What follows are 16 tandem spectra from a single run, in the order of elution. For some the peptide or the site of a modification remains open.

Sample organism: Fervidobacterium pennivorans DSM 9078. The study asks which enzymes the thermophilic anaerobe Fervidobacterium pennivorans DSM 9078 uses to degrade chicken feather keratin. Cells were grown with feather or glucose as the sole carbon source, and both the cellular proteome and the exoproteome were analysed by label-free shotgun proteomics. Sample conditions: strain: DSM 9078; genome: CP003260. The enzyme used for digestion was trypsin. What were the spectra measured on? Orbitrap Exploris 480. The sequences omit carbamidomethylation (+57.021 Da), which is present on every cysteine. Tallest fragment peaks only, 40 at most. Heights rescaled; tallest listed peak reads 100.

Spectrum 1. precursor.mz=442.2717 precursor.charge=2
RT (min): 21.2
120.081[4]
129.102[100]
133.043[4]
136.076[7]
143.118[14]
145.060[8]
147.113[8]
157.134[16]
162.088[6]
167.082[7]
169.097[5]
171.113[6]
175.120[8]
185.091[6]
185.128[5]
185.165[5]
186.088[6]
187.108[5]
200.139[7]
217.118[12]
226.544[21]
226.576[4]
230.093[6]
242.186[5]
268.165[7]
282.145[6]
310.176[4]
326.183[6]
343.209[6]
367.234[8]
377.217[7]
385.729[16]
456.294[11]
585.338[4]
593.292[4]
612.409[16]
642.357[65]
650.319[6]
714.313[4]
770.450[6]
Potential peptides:
* LKGEIPAR [firm, 99%]
Calculated monoisotopic mass: 882.5287 Da
Error: +0.2 ppm
Termini: one end was not made by the enzyme
Peak assignments:
| m/z | ion |
|---|---|
| 175.120 | y1+ +R |
| 343.209 | y3+ +PA |
| 456.294 | y4+ +I |
| 585.338 | y5+ +E |
| 642.357 | y6+ +G |
| 770.450 | y7+ +K |
| 385.729 | y7++ |
| 242.186 | b2+ +LK |
| 326.183 | y3-NH3+ |
| 377.217 | y7-NH3++ |

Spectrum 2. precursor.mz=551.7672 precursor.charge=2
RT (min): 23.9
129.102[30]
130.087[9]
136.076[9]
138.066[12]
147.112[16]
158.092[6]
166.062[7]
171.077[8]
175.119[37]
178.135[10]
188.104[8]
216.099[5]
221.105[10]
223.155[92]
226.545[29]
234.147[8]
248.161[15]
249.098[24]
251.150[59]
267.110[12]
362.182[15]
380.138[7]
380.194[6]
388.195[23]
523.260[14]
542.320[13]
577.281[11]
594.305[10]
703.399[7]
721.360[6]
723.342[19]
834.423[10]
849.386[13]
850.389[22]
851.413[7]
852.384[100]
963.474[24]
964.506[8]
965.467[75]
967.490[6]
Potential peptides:
* HLEEW(kyn)TQR [good, 85%]
Calculated monoisotopic mass: 1101.5203 Da
Error: -0.4 ppm
Peak assignments:
| m/z | ion |
|---|---|
| 175.119 | y1+ +R |
| 594.305 | y4+ +W(kyn)TQ |
| 723.342 | y5+ +E |
| 852.384 | y6+ +E |
| 965.467 | y7+ +L |
| 251.150 | b2+ +HL |
| 380.194 | b3+ +E |
| 158.092 | y1-NH3+ |
| 362.182 | b3-H2O+ |
| 223.155 | a2+ |

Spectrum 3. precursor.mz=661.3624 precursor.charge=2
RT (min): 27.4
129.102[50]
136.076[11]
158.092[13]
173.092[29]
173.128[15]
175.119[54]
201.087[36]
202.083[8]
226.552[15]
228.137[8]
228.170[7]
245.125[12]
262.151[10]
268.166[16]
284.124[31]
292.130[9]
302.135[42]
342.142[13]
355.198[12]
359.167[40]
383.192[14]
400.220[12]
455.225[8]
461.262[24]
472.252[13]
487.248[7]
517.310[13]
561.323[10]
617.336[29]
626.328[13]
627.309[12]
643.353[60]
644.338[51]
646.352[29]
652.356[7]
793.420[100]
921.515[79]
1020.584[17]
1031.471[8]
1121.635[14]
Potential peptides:
* AETVKFETQLR [firm, 99%]
Calculated monoisotopic mass: 1320.7038 Da
Error: +4.9 ppm
Termini: one end was not made by the enzyme
Peak assignments:
| m/z | ion |
|---|---|
| 175.119 | y1+ +R |
| 517.310 | y4+ +TQL |
| 646.352 | y5+ +E |
| 793.420 | y6+ +F |
| 921.515 | y7+ +K |
| 461.262 | y7++ |
| 1020.584 | y8+ +V |
| 1121.635 | y9+ +T |
| 561.323 | y9++ |
| 201.087 | b2+ +AE |
| 302.135 | b3+ +T |
| 158.092 | y1-NH3+ |
| 284.124 | b3-H2O+ |
| 383.192 | b4-H2O+ |
| 173.092 | a2+ |
| 652.356 | p-H2O++ |
| 228.170 | int(VK) |

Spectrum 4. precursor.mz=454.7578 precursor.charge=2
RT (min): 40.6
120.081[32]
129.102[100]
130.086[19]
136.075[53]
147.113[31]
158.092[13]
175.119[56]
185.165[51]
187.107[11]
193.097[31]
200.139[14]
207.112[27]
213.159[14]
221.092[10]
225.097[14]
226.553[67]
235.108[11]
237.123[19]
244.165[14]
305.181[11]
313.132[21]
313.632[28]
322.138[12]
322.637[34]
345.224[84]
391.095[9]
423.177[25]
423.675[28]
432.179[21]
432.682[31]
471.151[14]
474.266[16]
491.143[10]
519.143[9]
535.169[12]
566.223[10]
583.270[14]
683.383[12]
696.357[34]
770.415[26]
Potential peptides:
* LVLYDSAK [fair, 75%]
Peak assignments:
| m/z | ion |
|---|---|
| 147.113 | y1+ +K |
| 305.181 | y3+ +SA |
| 583.270 | y5+ +YD |
| 696.357 | y6+ +L |
| 213.159 | b2+ +LV |
| 129.102 | y1-H2O+ |
| 130.086 | y1-NH3+ |
| 200.139 | y2-H2O+ |
| 185.165 | a2+ |
| 136.075 | immonium Y |

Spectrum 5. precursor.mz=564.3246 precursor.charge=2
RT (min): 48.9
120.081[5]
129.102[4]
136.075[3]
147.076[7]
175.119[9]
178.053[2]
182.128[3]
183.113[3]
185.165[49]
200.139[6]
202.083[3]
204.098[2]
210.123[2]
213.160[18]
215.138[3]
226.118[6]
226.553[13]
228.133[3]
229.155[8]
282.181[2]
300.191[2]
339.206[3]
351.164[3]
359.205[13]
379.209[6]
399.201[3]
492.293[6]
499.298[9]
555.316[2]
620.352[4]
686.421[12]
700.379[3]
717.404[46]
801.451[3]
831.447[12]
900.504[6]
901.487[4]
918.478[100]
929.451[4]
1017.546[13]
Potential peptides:
* QVVDPLVTTR [fair, 70%]
Peak assignments:
| m/z | ion |
|---|---|
| 175.119 | y1+ +R |
| 686.421 | y6+ |
| 801.451 | y7+ +D |
| 900.504 | y8+ +V |
| 228.133 | b2+ +QV |
| 359.205 | y3-H2O+ |
| 210.123 | b2-H2O+ |
| 200.139 | a2+ |
| 555.316 | p-H2O++ |

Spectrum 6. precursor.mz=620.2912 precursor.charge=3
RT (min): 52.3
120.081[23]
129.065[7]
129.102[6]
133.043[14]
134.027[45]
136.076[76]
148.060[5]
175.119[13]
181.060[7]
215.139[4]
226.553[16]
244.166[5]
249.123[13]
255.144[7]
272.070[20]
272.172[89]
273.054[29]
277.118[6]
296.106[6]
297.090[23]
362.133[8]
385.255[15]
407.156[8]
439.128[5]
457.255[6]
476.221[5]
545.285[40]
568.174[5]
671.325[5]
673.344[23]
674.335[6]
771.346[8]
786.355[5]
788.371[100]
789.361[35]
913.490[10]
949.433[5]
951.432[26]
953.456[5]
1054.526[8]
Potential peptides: none found

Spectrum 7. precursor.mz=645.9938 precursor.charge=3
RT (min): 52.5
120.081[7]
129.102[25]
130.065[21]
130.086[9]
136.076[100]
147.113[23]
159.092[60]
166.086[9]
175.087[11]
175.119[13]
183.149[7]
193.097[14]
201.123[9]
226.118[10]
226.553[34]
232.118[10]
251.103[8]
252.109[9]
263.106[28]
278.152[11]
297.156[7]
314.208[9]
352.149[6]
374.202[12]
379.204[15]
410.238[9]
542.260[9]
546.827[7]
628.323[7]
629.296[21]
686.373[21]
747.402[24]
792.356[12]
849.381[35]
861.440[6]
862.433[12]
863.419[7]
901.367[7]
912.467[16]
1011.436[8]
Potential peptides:
* KVTEIDPEYNPQFVEK [good, 90%]
Calculated monoisotopic mass: 1934.9626 Da
Error: -1.5 ppm
Termini: one end was not made by the enzyme
Peak assignments:
| m/z | ion |
|---|---|
| 147.113 | y1+ +K |
| 747.402 | y6+ |
| 374.202 | y6++ |
| 861.440 | y7+ +N |
| 686.373 | b6+ |
| 912.467 | b8+ +PE |
| 129.102 | y1-H2O+ |
| 130.086 | y1-NH3+ |
| 120.081 | immonium F |
| 136.076 | immonium Y |

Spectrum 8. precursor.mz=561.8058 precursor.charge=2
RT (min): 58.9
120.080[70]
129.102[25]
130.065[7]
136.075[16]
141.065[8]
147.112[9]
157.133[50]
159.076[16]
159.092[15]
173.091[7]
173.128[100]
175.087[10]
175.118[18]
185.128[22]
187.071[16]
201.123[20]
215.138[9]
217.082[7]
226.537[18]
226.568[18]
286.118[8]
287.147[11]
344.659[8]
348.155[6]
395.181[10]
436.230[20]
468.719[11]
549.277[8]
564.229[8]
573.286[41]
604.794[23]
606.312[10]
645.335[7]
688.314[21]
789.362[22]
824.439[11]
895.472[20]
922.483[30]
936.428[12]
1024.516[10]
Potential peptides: unknown

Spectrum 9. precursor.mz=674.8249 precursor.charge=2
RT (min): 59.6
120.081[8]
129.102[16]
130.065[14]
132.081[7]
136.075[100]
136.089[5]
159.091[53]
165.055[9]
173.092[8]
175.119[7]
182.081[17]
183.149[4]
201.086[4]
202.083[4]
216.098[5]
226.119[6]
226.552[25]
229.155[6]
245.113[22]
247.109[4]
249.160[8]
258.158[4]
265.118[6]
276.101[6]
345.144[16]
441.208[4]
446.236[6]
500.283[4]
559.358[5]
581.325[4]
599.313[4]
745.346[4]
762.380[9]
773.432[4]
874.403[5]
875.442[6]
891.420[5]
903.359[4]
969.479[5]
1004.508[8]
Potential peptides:
* INDKQYLEYY [fair, 75%]
Peak assignments:
| m/z | ion |
|---|---|
| 182.081 | y1+ +Y |
| 345.144 | y2+ +Y |
| 599.313 | b5+ |
| 762.380 | b6+ +Y |
| 1004.508 | b8+ +LE |
| 745.346 | b6-NH3+ |
| 136.075 | immonium Y |

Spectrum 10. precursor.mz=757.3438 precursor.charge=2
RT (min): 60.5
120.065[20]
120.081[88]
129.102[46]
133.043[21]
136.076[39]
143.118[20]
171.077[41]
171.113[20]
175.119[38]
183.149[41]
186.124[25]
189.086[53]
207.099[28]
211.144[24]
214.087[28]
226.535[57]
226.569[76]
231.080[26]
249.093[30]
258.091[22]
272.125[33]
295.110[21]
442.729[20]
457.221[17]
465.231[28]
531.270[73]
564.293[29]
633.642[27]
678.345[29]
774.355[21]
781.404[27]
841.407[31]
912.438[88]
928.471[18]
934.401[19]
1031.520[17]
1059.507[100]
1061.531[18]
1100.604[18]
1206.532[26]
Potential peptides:
* MPVHVNYAFM(ox)TST [firm, 99%]
Calculated monoisotopic mass: 1512.6741 Da
Error: -0.7 ppm
Termini: one end was not made by the enzyme
Peak assignments:
| m/z | ion |
|---|---|
| 120.065 | y1+ +T |
| 207.099 | y2+ +S |
| 465.231 | b4+ |
| 564.293 | b5+ +V |
| 678.345 | b6+ +N |
| 841.407 | b7+ +Y |
| 912.438 | b8+ +A |
| 1059.507 | b9+ +F |
| 1206.532 | b10+ +M(ox) |
| 189.086 | y2-H2O+ |
| 120.081 | immonium F |
| 136.076 | immonium Y |

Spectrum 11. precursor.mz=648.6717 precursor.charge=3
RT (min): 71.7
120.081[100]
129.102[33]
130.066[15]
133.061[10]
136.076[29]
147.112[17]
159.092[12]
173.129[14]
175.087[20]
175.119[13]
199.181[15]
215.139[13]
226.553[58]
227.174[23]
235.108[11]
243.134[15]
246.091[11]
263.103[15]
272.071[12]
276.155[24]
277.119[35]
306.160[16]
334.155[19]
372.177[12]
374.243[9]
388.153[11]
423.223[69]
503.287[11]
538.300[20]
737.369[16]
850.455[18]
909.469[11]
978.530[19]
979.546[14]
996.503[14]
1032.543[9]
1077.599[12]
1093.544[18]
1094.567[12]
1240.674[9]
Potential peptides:
* LHPM(ox)ELLPSEEISLYR at M+1 [good, 85%]
Calculated monoisotopic mass: 1941.9870 Da
Peak assignments:
| m/z | ion |
|---|---|
| 175.119 | y1+ +R |
| 538.300 | y4+ +SLY |
| 909.469 | y7+ +EEI |
| 996.503 | y8+ +S |
| 1093.544 | y9+ +P |
| 737.369 | b6+ |
| 850.455 | b7+ +L |
| 136.076 | immonium Y |

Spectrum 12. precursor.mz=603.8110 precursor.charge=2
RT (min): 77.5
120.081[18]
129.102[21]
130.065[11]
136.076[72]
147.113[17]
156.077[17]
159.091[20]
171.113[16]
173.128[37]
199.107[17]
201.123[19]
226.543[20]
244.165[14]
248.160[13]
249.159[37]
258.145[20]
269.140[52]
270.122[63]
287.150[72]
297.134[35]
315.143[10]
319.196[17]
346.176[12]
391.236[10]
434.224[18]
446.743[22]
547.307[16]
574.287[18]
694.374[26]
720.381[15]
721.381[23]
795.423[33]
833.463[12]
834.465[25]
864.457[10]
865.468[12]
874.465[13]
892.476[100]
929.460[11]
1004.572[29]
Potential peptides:
* QWPTFLDATK [firm, 99%]
Calculated monoisotopic mass: 1205.6081 Da
Error: -0.5 ppm
Termini: one end was not made by the enzyme
Peak assignments:
| m/z | ion |
|---|---|
| 147.113 | y1+ +K |
| 248.160 | y2+ +T |
| 319.196 | y3+ +A |
| 434.224 | y4+ +D |
| 547.307 | y5+ +L |
| 694.374 | y6+ +F |
| 795.423 | y7+ +T |
| 892.476 | y8+ +P |
| 446.743 | y8++ |
| 315.143 | b2+ +QW |
| 129.102 | y1-H2O+ |
| 874.465 | y8-H2O+ |
| 297.134 | b2-H2O+ |
| 287.150 | a2+ |
| 171.113 | int(PT-CO) |
| 199.107 | int(PT) |
| 346.176 | int(PTF) |
| 574.287 | int(PTFLD) |
| 120.081 | immonium F |
| 159.091 | immonium W |

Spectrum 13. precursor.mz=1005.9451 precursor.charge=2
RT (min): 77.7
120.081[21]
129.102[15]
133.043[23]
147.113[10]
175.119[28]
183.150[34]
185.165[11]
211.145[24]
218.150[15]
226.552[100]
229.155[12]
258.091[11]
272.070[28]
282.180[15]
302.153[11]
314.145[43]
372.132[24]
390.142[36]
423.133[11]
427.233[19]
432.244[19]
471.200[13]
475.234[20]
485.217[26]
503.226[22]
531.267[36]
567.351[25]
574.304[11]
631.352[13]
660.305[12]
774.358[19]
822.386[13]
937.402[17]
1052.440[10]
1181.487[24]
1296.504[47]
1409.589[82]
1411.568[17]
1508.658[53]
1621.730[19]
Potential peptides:
* GSGGMIVLDEDDCMVDVAK [firm, 99%]
Calculated monoisotopic mass: 2009.8744 Da
Error: +0.6 ppm
Termini: one end was not made by the enzyme
Peak assignments:
| m/z | ion |
|---|---|
| 147.113 | y1+ +K |
| 218.150 | y2+ +A |
| 432.244 | y4+ +DV |
| 822.386 | y7+ +CMV |
| 937.402 | y8+ +D |
| 1052.440 | y9+ +D |
| 1181.487 | y10+ +E |
| 1296.504 | y11+ +D |
| 1409.589 | y12+ +L |
| 1508.658 | y13+ +V |
| 1621.730 | y14+ +I |
| 390.142 | b5+ |
| 503.226 | b6+ +I |
| 129.102 | y1-H2O+ |
| 372.132 | b5-H2O+ |
| 485.217 | b6-H2O+ |
| 475.234 | a6+ |
| 302.153 | int(GMI) |
| 133.043 | immonium C(cam) |

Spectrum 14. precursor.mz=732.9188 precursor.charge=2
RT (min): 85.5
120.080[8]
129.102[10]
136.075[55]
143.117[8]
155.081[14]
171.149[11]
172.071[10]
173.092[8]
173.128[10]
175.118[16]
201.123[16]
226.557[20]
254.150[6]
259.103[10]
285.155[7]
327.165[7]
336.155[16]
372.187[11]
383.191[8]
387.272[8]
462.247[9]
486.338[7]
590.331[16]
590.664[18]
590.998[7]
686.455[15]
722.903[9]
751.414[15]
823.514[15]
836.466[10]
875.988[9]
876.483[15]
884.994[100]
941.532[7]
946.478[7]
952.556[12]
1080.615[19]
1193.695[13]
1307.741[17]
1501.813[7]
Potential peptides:
* VVSEGIVFTLVSSK [tentative, 60%]
* NGISTKLMNVFLK [speculative, 10%]
The fragments do not clearly separate these candidates.
Peak assignments for the leading candidate:
| m/z | ion |
|---|---|
| 590.331 | y11++ |
| 129.102 | y1-H2O+ |
| 171.149 | a2+ |
| 120.080 | immonium F |

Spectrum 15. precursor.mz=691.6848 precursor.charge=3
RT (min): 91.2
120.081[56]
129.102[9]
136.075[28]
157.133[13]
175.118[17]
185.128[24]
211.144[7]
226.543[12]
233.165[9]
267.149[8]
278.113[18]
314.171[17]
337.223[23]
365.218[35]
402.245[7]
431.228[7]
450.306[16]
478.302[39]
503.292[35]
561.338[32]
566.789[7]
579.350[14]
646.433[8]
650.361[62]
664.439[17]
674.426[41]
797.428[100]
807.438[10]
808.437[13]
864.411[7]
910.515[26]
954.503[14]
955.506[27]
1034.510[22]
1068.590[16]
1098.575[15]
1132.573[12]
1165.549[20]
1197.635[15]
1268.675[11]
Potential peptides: no reliable match

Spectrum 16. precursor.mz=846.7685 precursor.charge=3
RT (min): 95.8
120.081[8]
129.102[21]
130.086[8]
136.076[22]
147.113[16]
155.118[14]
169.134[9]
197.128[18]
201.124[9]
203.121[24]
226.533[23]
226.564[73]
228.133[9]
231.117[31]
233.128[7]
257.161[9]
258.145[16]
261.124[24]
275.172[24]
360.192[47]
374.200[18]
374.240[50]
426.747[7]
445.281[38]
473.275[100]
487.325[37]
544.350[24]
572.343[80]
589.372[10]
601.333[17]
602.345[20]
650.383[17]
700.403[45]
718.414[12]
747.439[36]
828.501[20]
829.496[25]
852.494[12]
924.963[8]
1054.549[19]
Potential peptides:
* VMVTPYTHEDLDTAIHIAEAALK [tentative, 60%]
Peak assignments:
| m/z | ion |
|---|---|
| 147.113 | y1+ +K |
| 602.345 | y6+ |
| 852.494 | y8+ +HI |
| 426.747 | y8++ |
| 1054.549 | y19++ |
| 231.117 | b2+ +VM |
| 129.102 | y1-H2O+ |
| 130.086 | y1-NH3+ |
| 203.121 | a2+ |
| 136.076 | immonium Y |